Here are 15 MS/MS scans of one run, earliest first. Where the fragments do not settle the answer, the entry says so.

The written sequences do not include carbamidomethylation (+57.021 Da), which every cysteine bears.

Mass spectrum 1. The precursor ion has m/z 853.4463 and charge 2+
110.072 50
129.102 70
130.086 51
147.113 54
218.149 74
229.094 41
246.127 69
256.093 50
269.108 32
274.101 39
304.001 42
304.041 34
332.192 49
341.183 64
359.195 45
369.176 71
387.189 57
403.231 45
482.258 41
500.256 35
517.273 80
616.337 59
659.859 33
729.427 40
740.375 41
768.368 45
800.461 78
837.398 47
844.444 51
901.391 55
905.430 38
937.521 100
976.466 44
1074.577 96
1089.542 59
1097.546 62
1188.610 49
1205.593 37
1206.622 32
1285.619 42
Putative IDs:
* EGSIIMHHALVNANAK with an M+1 precursor | near certain, 99%
Assigned peaks: imm(H) (110.07); y1-H2O (129.10); y1-NH3 (130.09); y1 (147.11); y2 (218.15); b3-H2O (256.09); int. MH (269.11); b3 (274.10); y3 (332.19); a4 (359.20); b4-H2O (369.18); b4 (387.19); y4 (403.23); b5-H2O (482.26); y5 (517.27); y6 (616.34); y12²⁺ (659.86); y7 (729.43); a7 (740.38); b7 (768.37); y8 (800.46); precursor-NH3²⁺ (844.44); b8 (905.43); y9 (937.52); b9 (976.47); y10 (1074.58); b10 (1089.54); b11 (1188.61); b12-NH3 (1285.62)

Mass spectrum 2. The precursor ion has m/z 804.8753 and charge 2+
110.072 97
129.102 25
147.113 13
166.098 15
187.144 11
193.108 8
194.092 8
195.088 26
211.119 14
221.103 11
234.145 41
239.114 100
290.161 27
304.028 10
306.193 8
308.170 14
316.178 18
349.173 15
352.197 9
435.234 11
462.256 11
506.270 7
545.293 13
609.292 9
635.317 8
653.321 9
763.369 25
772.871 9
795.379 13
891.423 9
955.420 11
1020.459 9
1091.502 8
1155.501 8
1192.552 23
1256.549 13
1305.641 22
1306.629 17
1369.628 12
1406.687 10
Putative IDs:
* HTITAESMQM[Oxidation]LDSK with an M+1 precursor | very likely, 90%
* HTITAESM[Oxidation]QMLDSK with an M+1 precursor | long shot, 10%
The doubt is over which residue is modified.
Assigned peaks (first sequence): imm(H) (110.07); y1-H2O (129.10); y1 (147.11); a2 (211.12); b2-H2O (221.10); y2 (234.15); b2 (239.11); y3 (349.17); b3 (352.20); b4-H2O (435.23); y4 (462.26); b5-H2O (506.27); y5-CH4SO (545.29); y5 (609.29); b6-H2O (635.32); b6 (653.32); y8-CH4SO (891.42); y8 (955.42); y9-CH4SO (1020.46); y10-CH4SO (1091.50); y10 (1155.50); y11-CH4SO (1192.55); y11 (1256.55); y12-CH4SO (1305.64); y12 (1369.63); y13-CH4SO (1406.69)

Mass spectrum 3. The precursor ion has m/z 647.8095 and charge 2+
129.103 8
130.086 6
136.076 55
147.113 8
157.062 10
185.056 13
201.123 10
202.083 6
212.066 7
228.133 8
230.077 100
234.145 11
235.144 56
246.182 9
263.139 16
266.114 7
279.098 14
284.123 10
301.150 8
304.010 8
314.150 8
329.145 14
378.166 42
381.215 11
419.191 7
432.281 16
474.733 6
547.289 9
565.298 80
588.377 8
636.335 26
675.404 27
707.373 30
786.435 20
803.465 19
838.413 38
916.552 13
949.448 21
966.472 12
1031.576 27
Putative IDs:
* NN[Deamidated]VQMAAPSFSK | toss-up, 55%
* N[Deamidated]NVQMAAPSFSK | toss-up, 40%
The doubt is over which residue is modified.
Assigned peaks (first sequence): y1-H2O (129.10); y1-NH3 (130.09); y1 (147.11); a2 (202.08); b2-H2O (212.07); int. VQ (228.13); b2 (230.08); y2 (234.15); a3 (301.15); b3 (329.15); y3 (381.22); int. PSFS (419.19); y9-H2O²⁺ (474.73); y5-H2O (547.29); y5 (565.30); y6 (636.34); y7 (707.37); y8 (838.41); y9-NH3 (949.45); y9 (966.47)

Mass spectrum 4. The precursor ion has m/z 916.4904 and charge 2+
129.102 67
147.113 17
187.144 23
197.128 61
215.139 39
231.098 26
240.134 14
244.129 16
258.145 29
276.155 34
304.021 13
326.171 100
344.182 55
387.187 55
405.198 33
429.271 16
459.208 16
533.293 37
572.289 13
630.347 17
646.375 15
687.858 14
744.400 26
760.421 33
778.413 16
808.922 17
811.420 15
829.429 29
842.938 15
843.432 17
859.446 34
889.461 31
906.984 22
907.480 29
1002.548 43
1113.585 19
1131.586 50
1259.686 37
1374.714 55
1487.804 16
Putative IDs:
* ITEIDKELENLKEEK with an M+1 precursor | near certain, 99%
Assigned peaks: y1-H2O (129.10); y1 (147.11); a2 (187.14); b2-H2O (197.13); b2 (215.14); int. TE (231.10); int. DK (244.13); y2-H2O (258.15); y2 (276.16); b3-H2O (326.17); b3 (344.18); y3-H2O (387.19); y3 (405.20); int. TEID (459.21); y4 (533.29); b5 (572.29); y10²⁺ (630.35); y5 (646.38); y11²⁺ (687.86); y12²⁺ (744.40); y6 (760.42); b13²⁺ (778.41); y13²⁺ (808.92); b7-H2O (811.42); b7 (829.43); b14²⁺ (842.94); b14²⁺ 13C (843.43); y14²⁺ (859.45); y7 (889.46); precursor-H2O²⁺ (906.98); precursor-NH3²⁺ (907.48); y8 (1002.55); y9-H2O (1113.59); y9 (1131.59); y10 (1259.69); y11 (1374.71); y12 (1487.80)

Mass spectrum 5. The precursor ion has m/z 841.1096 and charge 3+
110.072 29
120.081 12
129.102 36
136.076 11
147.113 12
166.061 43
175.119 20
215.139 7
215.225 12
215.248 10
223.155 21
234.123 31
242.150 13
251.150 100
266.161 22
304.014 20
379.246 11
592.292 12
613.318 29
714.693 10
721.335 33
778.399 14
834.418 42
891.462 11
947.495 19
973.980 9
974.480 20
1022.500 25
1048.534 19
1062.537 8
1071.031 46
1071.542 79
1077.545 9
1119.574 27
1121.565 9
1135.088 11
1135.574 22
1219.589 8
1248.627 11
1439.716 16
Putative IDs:
* IHKPPHIEATFEATLLEECKR with an M+2 precursor | near certain, 99%
Assigned peaks: imm(H) (110.07); imm(F) (120.08); y1 (175.12); int. TL (215.14); a2 (223.16); b2 (251.15); int. HK (266.16); b3 (379.25); y4 (592.29); y5 (721.34); b14-NH3²⁺ (778.40); y6 (834.42); y7 (947.50); y16²⁺ (973.98); y16²⁺ 13C (974.48); y17²⁺ (1022.50); y8 (1048.53); y18-NH3²⁺ (1062.54); y18²⁺ (1071.03); y18²⁺ 13C (1071.54); y9 (1119.57); y19²⁺ (1135.09); y10 (1248.63)

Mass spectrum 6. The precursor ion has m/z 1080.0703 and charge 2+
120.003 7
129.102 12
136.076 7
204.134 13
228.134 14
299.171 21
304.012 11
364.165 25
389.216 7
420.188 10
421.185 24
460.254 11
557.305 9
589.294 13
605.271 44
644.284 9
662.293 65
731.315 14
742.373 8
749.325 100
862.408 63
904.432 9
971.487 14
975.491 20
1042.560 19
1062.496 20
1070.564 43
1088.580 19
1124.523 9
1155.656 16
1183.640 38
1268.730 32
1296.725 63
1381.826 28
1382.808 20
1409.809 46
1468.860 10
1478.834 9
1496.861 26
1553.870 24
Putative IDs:
* SREALGQTGAVLIISGPSGCGK with an M+1 precursor | near certain, 99%
Assigned peaks: y1-H2O (129.10); y2 (204.13); int. GAV (228.13); int. LGQ (299.17); y3 (364.17); y4 (421.19); b5 (557.31); y6 (605.27); y7-H2O (644.28); y7 (662.29); y8-H2O (731.32); y8 (749.33); y9 (862.41); b10 (971.49); y10 (975.49); a11 (1042.56); b11 (1070.56); y11 (1088.58); a12 (1155.66); b12 (1183.64); a13 (1268.73); b13 (1296.73); b14 (1409.81); b15-H2O (1478.83); b16 (1553.87)

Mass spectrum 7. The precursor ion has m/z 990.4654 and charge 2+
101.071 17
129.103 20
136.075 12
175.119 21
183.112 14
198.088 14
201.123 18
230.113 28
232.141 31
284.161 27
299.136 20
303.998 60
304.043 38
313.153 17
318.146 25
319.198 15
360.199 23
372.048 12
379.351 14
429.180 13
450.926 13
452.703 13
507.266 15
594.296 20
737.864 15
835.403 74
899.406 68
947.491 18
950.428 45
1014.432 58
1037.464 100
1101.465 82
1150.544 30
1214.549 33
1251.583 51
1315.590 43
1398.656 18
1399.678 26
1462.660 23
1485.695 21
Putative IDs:
* VTTQSFTLSN[Deamidated]GTM[Oxidation]SFQGR with an M+1 precursor | very likely, 85%
Assigned peaks: imm(Q) (101.07); y1 (175.12); b2-H2O (183.11); b2 (201.12); int. TQ (230.11); y2 (232.14); b3-H2O (284.16); y3 (360.20); y4 (507.27); y5 (594.30); y8-CH4SO (835.40); y8 (899.41); b9-H2O (947.49); y9-CH4SO (950.43); y9 (1014.43); y10-CH4SO (1037.46); y10 (1101.47); y11-CH4SO (1150.54); y11 (1214.55); y12 (1315.59); y13-CH4SO (1398.66); y13 (1462.66); y14-CH4SO (1485.70)

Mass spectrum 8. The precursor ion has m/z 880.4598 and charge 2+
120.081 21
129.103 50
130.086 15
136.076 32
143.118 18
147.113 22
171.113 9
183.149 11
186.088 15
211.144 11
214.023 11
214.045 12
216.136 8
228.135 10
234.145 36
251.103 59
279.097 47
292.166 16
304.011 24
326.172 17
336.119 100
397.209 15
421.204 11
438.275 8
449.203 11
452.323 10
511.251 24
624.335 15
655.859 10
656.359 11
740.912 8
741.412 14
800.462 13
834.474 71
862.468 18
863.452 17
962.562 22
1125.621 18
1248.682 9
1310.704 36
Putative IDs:
* DYGIGQYKPLLNYSK with an M+1 precursor | near certain, 99%
Assigned peaks: y1-H2O (129.10); y1-NH3 (130.09); imm(Y) (136.08); int. GI-CO (143.12); y1 (147.11); int. GI (171.11); int. PL-CO (183.15); int. GQ (186.09); int. PL (211.14); y2-H2O (216.14); int. LN (228.14); y2 (234.15); a2 (251.10); b2 (279.10); int. YK (292.17); b3 (336.12); y3 (397.21); b4 (449.20); int. KPLL (452.32); y4 (511.25); y5 (624.34); y11²⁺ (655.86); y11²⁺ 13C (656.36); y13²⁺ (740.91); y13²⁺ 13C (741.41); y7 (834.47); y8 (962.56); y9 (1125.62); y11 (1310.70)

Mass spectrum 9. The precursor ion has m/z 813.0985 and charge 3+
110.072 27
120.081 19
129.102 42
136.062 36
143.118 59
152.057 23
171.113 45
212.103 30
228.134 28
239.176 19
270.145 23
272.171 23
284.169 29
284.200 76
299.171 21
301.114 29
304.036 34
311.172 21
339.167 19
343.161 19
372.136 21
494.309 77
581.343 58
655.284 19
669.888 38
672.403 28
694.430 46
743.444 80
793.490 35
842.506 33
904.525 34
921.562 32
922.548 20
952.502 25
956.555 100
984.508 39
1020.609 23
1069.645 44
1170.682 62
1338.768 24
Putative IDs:
* GIIANPNCSTIQM[Oxidation]VQVLSPLHK with an M+1 precursor | very likely, 90%
Assigned peaks: imm(H) (110.07); y1-H2O (129.10); a2 (143.12); b2 (171.11); y2 (284.17); b3 (284.20); int. IAN (299.17); int. PNC (372.14); y4 (494.31); y5 (581.34); y6 (694.43); y7 (793.49); y8-NH3 (904.53); y8 (921.56); y17-CH4SO²⁺ (952.50); y17²⁺ (984.51); y9 (1020.61)

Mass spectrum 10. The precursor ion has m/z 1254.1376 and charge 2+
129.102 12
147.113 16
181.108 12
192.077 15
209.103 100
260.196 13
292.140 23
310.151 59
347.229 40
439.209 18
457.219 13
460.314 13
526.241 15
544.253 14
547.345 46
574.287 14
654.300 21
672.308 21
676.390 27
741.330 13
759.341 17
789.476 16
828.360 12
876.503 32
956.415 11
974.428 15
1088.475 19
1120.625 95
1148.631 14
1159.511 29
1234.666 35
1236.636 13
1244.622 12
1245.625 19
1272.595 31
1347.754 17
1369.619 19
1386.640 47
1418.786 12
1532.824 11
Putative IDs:
* AHTFSQSSQNALNPFSLESLSLK with an M+1 precursor | near certain, 99%
Assigned peaks: y1-H2O (129.10); y1 (147.11); a2 (181.11); b2 (209.10); y2 (260.20); b3-H2O (292.14); b3 (310.15); y3 (347.23); b4-H2O (439.21); b4 (457.22); y4 (460.31); b5-H2O (526.24); b5 (544.25); y5 (547.35); int. PFSLE (574.29); b6-H2O (654.30); b6 (672.31); y6 (676.39); b7-H2O (741.33); b7 (759.34); y7 (789.48); b8-H2O (828.36); y8 (876.50); b9-H2O (956.42); b9 (974.43); b10 (1088.48); y10 (1120.63); b11 (1159.51); y11 (1234.67); precursor-H2O²⁺ (1244.62); b12 (1272.60); y12 (1347.75); b13-NH3 (1369.62); b13 (1386.64); y13 (1418.79); y14 (1532.82)

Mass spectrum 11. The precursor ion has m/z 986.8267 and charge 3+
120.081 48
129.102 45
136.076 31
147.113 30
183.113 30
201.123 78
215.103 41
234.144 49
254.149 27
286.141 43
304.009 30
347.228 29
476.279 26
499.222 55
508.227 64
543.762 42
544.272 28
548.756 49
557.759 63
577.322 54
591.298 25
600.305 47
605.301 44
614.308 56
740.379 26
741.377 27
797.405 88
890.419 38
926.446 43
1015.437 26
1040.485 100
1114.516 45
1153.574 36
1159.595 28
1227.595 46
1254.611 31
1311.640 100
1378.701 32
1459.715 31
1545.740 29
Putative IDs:
* EVQKDHYDVILASFGTINEGYTELSK with an M+2 precursor | near certain, 99%
Assigned peaks: imm(F) (120.08); y1-H2O (129.10); imm(Y) (136.08); y1 (147.11); a2 (201.12); int. DV (215.10); y2 (234.14); y3 (347.23); b8-H2O²⁺ (499.22); b8²⁺ (508.23); b9-H2O²⁺ (548.76); b9²⁺ (557.76); y5 (577.32); b5 (600.31); b10-H2O²⁺ (605.30); b10²⁺ (614.31); y6 (740.38); b13-NH3²⁺ (741.38); y7 (797.41); y8 (926.45); b8 (1015.44); y9 (1040.49); b9 (1114.52); y10 (1153.57); b10 (1227.60); y11 (1254.61); y12 (1311.64); y14 (1545.74)

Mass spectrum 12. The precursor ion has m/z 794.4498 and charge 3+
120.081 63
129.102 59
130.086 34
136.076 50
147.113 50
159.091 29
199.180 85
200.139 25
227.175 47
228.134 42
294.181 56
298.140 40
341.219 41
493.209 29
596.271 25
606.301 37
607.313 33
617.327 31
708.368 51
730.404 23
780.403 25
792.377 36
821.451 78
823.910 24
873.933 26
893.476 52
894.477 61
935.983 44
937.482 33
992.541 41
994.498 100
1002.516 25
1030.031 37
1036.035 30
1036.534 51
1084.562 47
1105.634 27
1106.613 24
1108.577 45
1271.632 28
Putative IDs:
* ILNLSSQHLVLNNILTNAQFK with an M+1 precursor | very likely, 85%
Assigned peaks: imm(F) (120.08); y1-H2O (129.10); y1-NH3 (130.09); y1 (147.11); a2 (199.18); b2 (227.18); y2 (294.18); b3 (341.22); y5 (607.31); y6 (708.37); y7 (821.45); b8 (893.48); b8 13C (894.48); b10 (1105.63)

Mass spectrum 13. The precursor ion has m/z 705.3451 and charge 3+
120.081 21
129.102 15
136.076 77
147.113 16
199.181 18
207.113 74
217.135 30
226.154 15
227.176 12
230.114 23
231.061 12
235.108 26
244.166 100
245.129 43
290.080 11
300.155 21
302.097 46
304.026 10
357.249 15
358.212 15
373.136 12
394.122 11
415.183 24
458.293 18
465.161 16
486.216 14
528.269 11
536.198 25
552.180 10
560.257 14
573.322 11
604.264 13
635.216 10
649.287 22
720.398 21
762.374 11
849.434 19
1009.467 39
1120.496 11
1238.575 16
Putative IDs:
* AYDDAILLTQCEFDTLPK with an M+1 precursor | near certain, 99%
Assigned peaks: imm(F) (120.08); y1-H2O (129.10); imm(Y) (136.08); y1 (147.11); int. IL-CO (199.18); a2 (207.11); y2-H2O (226.15); int. IL (227.18); int. TQ (230.11); int. DD (231.06); b2 (235.11); y2 (244.17); int. CE (290.08); int. DAI (300.16); int. DDA (302.10); y3 (357.25); int. YDD (394.12); int. DDAI (415.18); y4 (458.29); b4 (465.16); b5 (536.20); y9-H2O²⁺ (560.26); y5 (573.32); b6 (649.29); y6 (720.40); b7 (762.37); y7 (849.43); y8 (1009.47); y9-NH3 (1120.50); y10 (1238.58)

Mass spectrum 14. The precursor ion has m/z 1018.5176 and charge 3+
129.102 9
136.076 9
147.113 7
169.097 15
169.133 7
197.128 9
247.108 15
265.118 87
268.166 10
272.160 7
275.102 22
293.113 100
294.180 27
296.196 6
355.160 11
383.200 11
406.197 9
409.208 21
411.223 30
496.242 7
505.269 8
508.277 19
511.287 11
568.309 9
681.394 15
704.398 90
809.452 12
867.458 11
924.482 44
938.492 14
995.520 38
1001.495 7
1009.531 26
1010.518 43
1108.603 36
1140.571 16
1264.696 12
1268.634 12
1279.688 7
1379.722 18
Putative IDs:
* EYIPAVDKGIQEAMQN[Deamidated]GVLAGYPVVDFK with an M+1 precursor | very likely, 90%
Assigned peaks: y1-H2O (129.10); imm(Y) (136.08); y1 (147.11); int. PA (169.10); int. PV-CO (169.13); int. PV (197.13); a2 (265.12); int. PAV (268.17); b2-H2O (275.10); b2 (293.11); y2 (294.18); int. PVV (296.20); b3 (406.20); y3 (409.21); int. PVVD (411.22); y4 (508.28); int. PAVDK (511.29); int. PAVDKG (568.31); y6 (704.40); y7 (867.46); y8 (924.48); y9 (995.52); y10 (1108.60); y12 (1264.70); y13 (1379.72)

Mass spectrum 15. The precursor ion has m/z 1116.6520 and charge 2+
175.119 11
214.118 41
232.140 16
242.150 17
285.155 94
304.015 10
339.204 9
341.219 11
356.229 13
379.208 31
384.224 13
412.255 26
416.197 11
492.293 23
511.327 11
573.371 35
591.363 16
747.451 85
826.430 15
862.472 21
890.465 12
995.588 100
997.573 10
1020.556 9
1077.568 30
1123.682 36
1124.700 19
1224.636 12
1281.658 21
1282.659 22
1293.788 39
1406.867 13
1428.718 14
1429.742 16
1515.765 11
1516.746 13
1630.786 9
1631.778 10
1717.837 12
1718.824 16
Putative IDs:
* AGIVAVEDALGIKPPLN[Deamidated]AILTR | very likely, 85%
Assigned peaks: y1 (175.12); b3 (242.15); b4 (341.22); b5 (412.26); b6 (511.33); y5 (573.37); b9 (826.43); y9 (995.59); y10 (1123.68); y12 (1293.79); y13 (1406.87)

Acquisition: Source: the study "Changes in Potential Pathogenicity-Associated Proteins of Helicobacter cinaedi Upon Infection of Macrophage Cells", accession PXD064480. The sample material stems from Helicobacter cinaedi CCUG 18818 = ATCC BAA-847. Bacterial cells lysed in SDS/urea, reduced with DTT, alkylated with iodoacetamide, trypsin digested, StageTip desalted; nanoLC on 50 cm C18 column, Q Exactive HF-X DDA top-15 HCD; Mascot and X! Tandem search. Experimental condition: strain: ATCC BAA-847. Proteins were proteolysed with trypsin.